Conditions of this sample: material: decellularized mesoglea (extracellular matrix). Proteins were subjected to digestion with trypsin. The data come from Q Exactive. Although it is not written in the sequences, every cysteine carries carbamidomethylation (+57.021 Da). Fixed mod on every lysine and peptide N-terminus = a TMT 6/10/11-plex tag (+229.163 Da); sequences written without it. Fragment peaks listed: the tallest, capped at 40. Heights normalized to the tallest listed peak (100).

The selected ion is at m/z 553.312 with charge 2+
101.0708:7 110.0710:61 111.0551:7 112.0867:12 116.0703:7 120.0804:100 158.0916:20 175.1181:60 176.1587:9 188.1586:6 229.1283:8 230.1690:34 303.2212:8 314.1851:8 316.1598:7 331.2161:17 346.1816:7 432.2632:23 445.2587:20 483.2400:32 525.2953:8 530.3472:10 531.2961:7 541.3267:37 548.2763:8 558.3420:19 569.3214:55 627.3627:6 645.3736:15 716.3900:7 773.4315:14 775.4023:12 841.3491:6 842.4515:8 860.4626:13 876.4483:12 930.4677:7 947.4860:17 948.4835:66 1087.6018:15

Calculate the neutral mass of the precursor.
Multiplying (m/z − 1.00728) by 2 gives a neutral mass of 1104.609 Da.

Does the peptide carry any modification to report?
Nope.

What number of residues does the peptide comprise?
The peptide is 8 residues long.

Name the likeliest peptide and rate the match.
{"TNISQSAR": "99%"}

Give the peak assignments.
{"y1": 175.1181, "y5": 548.2763, "y7": 775.4023, "b1": 331.2161, "b2": 445.2587, "b3": 558.3420, "b4": 645.3736, "b5": 773.4315, "b6": 860.4626, "y1-NH3": 158.0916, "y2-NH3": 229.1283, "y3-NH3": 316.1598, "b4-H2O": 627.3627, "b6-H2O": 842.4515, "a1": 303.2212, "a3": 530.3472, "imm Q": 101.0708, "imm R-NH3": 112.0867, "tag ion": 230.1690}